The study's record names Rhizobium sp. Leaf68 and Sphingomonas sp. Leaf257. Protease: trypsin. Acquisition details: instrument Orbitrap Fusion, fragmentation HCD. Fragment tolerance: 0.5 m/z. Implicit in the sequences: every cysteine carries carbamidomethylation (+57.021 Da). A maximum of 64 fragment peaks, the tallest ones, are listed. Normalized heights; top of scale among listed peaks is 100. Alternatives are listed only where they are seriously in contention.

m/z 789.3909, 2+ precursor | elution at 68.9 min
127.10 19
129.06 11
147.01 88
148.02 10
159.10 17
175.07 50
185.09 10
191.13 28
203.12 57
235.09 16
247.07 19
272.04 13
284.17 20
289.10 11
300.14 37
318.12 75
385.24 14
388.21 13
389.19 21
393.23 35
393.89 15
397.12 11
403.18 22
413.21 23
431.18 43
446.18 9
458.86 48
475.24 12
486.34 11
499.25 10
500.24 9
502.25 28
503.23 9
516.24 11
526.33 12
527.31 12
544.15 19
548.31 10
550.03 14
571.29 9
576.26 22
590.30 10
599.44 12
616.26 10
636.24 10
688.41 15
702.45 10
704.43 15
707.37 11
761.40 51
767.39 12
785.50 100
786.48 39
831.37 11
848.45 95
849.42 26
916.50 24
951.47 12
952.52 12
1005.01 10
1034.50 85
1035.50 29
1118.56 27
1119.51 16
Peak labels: y1 +R (175.07), y4 +AAA (388.21), y5 +S (475.24), y6 +T (576.26), y7 +Q (704.43), y8 +G (761.40), y9 +S (848.45), y10 +W (1034.50), b2 +MD (247.07), b3 +A (318.12), b4 +L (431.18), b5 +L (544.15), y9-NH3 (831.37), b3-H2O (300.14), b4-H2O (413.21), b5-H2O (526.33), a4 (403.18), a5 (516.24), a6 (702.45), immonium W (159.10), y9 isotope (849.42), y10 isotope (1035.50)
Candidate: MDALLWSGQTSAAAR (confidence 99%)
Chemical formula: C67H108N20O22S | Calculated monoisotopic mass: 1576.7668 Da | Mass error: +0.3 ppm | Share of listed intensity explained: 44% | Precursor neutral mass: 1576.767 Da